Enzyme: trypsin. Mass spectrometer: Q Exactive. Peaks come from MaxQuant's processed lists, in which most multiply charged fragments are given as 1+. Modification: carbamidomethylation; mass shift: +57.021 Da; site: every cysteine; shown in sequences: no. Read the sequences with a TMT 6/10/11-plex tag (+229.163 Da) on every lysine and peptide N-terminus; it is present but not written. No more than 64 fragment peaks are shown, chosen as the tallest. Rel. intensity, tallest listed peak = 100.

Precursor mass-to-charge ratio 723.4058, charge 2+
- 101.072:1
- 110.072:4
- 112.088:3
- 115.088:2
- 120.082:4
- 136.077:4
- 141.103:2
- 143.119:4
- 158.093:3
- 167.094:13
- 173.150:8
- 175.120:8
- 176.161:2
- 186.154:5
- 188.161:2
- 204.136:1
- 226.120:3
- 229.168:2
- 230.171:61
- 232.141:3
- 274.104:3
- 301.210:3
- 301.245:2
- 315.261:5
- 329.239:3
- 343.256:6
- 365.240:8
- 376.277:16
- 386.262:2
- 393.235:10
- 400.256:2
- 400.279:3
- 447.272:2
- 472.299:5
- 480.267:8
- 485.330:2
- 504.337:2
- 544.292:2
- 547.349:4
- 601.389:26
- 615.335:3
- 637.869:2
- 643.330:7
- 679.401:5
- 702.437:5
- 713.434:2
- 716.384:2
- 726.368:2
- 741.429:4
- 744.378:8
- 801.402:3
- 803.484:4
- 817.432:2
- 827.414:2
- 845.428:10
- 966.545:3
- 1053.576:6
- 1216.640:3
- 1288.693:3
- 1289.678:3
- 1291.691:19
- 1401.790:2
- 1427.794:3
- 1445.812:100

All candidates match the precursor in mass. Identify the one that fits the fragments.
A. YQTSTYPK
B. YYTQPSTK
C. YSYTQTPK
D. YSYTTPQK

D fits best.

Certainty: very high
Fragment annotation:
Q immonium 101.07
Y immonium 136.08
tag ion 230.17
a1 365.24
y1 376.28
b1 393.24
b2 480.27
y2 504.34
y3 601.39
a3 615.34
b3 643.33
y4 702.44
a4 716.38
b4-H2O 726.37
b4 744.38
y5 803.48
a5 817.43
b5-H2O 827.41
b5 845.43
y6 966.55
y7 1053.58
precursor 1445.81